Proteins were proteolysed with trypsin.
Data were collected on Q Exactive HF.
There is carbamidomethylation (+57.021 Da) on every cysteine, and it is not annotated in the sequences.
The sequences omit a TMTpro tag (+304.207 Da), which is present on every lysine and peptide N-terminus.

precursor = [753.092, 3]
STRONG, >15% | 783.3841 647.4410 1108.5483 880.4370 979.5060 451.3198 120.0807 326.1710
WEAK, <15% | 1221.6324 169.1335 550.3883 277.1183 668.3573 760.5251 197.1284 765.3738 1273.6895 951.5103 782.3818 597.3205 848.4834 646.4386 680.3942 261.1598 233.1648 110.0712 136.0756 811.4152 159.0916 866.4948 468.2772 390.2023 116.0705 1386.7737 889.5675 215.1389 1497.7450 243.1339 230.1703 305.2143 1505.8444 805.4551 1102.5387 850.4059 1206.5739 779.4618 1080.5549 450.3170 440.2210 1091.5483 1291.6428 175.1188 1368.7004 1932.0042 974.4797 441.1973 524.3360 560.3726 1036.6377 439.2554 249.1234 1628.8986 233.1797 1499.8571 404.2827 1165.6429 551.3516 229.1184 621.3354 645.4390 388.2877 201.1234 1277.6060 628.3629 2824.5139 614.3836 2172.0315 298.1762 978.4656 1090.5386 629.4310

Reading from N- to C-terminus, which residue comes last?
Lysine [K].

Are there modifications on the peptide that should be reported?
No modifications to list.

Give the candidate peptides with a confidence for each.
  YEADPVELFEIPVK [secure, 99%]

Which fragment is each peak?
120.0807 immonium F | 136.0756 immonium Y | 169.1335 PV-CO internal | 197.1284 PV internal | 201.1234 VE-CO internal | 215.1389 EL-CO internal | 229.1184 VE internal | 233.1648 LF-CO internal | 243.1339 EL internal | 249.1234 FE-CO internal | 261.1598 LF internal | 277.1183 FE internal | 305.2143 intact tag | 326.1710 PVE internal | 390.2023 ELF internal | 439.2554 PVEL internal | 441.1973 DPVE internal | 451.3198 y1 | 468.2772 b1 | 550.3883 y2 | 597.3205 b2 | 629.4310 y3-H2O | 647.4410 y3 | 668.3573 b3 | 760.5251 y4 | 765.3738 b4-H2O | 783.3841 b4 | 880.4370 b5 | 889.5675 y5 | 951.5103 a6 | 979.5060 b6 | 1036.6377 y6 | 1080.5549 a7 | 1090.5386 b7-H2O | 1108.5483 b7 | 1221.6324 b8 | 1368.7004 b9 | 1497.7450 b10